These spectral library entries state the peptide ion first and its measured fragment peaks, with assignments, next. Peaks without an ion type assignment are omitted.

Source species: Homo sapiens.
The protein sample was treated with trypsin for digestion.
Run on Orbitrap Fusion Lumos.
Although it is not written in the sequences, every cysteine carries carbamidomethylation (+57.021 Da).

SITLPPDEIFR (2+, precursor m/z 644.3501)
120.080 9 immonium F
173.128 24 a2
175.119 7 y1
201.122 19 b2
284.160 32 b3-H2O
302.170 23 b3
388.699 4 y6++
397.245 8 b4-H2O
437.225 27 y7++
564.313 7 y4
776.395 14 y6
873.445 100 y7
986.524 7 y8
1087.574 22 y9
ID confidence: high